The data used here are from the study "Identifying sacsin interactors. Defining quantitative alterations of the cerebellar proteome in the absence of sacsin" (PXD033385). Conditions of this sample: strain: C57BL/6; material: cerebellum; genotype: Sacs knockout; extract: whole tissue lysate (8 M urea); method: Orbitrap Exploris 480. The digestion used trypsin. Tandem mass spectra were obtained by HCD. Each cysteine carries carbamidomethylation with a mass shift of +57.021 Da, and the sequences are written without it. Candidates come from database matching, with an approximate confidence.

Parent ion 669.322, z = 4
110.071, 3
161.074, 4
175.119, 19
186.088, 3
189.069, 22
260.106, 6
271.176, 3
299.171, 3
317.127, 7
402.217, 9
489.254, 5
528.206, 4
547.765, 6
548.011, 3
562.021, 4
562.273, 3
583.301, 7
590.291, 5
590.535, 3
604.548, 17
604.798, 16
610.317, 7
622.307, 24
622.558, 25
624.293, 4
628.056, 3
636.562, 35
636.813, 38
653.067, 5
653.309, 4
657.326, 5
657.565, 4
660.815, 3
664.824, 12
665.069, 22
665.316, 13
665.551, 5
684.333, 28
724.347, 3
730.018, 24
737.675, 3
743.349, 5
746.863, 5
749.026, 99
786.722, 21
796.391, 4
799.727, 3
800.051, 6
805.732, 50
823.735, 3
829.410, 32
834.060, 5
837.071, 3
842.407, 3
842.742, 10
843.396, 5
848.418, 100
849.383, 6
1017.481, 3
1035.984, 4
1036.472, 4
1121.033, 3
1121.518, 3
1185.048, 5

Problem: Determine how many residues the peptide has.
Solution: Peptide length = 25 residues.

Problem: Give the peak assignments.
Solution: imm(H) at 110.071, a2 at 161.074, y1 at 175.119, int(GAG) at 186.088, b2 at 189.069, b3 at 260.106, int(GAGL) at 299.171, b4 at 317.127, y8^2 at 489.254, y15^3 at 583.301, y22^4 at 604.548, y22^4 isotope at 604.798, y10^2 at 610.317, y23^4 at 622.307, y23^4 isotope at 622.558, b7 at 624.293, y24^4 at 636.562, y24^4 isotope at 636.813, precursor-18^4 at 664.824, precursor-17^4 at 665.069, precursor-17^4 isotope at 665.316, y18^3 at 684.333, y19^3 at 730.018, y13^2 at 746.863, y20^3 at 749.026, y21^3 at 786.722, y14^2 at 796.391, y22^3 at 805.732, y23^3 at 829.410, b24^3 at 834.060, y24^3 at 848.418, b17^2 at 849.383, y18-17^2 at 1017.481

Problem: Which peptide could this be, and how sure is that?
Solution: MGAGLGHGMDRVGSEIERMGLVMDR (99%)